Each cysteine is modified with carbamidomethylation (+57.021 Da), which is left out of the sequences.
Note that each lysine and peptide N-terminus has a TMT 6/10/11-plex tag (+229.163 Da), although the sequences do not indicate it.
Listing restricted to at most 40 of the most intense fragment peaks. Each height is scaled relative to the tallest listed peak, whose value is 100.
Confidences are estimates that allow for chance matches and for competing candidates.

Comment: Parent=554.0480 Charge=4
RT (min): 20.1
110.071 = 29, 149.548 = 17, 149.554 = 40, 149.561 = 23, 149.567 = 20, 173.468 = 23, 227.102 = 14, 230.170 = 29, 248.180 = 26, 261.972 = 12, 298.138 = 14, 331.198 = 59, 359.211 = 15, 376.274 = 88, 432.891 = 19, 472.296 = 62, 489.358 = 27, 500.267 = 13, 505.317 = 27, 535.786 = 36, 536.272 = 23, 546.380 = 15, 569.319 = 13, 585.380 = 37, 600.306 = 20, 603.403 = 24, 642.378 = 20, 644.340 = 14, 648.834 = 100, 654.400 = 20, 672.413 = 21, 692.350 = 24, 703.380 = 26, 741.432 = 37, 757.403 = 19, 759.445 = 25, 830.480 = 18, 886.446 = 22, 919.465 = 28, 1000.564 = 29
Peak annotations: {"376.274": "y1", "505.317": "y2", "642.378": "y3", "757.403": "y4", "886.446": "y5", "500.267": "y6^2+", "535.786": "y7^2+", "600.306": "y8^2+", "648.834": "y9^2+", "432.891": "y9^3+", "692.350": "y10^2+", "359.211": "b1", "472.296": "b2", "585.380": "b3", "672.413": "b4", "759.445": "b5", "830.480": "b6", "654.400": "b4-H2O", "741.432": "b5-H2O", "227.102": "PE internal", "298.138": "PEA internal", "110.071": "imm. H", "230.170": "cleaved tag"}
Interpretation: ELISSASPEALEDHEK
How sure: very strong
PTMs: only the fixed ones
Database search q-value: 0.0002
Observed mass: 2212.163 Da

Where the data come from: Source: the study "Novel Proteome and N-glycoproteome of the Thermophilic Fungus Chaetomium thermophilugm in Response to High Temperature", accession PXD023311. Taxon: Thermochaetoides thermophila. Conditions of this sample: strain: CGMCC 3.17990; material: mycelium; medium: CCM medium; time: 3 days growth; temperature: 30, 50 and 55 °C mixed in one TMT set; fraction: 3. Proteolysis was carried out with trypsin. For these measurements the instrument was Q Exactive Plus and fragmentation was done by HCD.